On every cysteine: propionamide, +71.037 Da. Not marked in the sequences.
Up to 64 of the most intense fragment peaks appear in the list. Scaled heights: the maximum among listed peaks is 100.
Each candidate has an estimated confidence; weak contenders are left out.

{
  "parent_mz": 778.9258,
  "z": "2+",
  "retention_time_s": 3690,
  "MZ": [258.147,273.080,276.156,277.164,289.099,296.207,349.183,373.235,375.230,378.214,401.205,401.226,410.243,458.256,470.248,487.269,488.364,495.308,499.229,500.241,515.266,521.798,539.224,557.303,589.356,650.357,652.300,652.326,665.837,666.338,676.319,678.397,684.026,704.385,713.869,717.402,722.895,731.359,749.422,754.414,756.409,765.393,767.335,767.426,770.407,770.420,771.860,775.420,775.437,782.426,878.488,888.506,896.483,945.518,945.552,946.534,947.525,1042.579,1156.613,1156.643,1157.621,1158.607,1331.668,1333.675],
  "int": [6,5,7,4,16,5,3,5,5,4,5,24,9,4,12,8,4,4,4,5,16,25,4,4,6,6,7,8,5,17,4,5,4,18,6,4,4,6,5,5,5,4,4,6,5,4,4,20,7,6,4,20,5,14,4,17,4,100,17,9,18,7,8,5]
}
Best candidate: LLCNPGLADTIVEK (confidence 99%)
Chemical formula: C68H117N17O22S
Monoisotopic mass: 1555.8280 Da
Bond coverage: 10 of 13
Protein's organism: Homo sapiens
Precursor neutral mass: 1555.837 Da
Termini: one end was not made by the enzyme
Order not fixed by the main ion series: T10-I11, E13-K14
Peak assignments: 1042.579 y10, 521.798 y10++, 401.226 b3, 888.506 y8, 775.420 y7, 1157.621 y11 isotope, 704.385 y6, 1156.613 y11, 515.266 b4, 289.099 int. CN, 945.518 y9, 487.269 a4, 276.156 y2, 782.426 b7, 713.869 y13-NH3++, 258.147 y2-H2O, 589.356 y5, 375.230 y3, 401.205 int. LADT, 665.837 y12++, 770.407 precursor-NH3++, 765.393 b7-NH3

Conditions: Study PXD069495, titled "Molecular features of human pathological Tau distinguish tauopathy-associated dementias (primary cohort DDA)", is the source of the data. Species: Homo sapiens. The peptides come from proteins digested with trypsin. MS used: timsTOF Pro.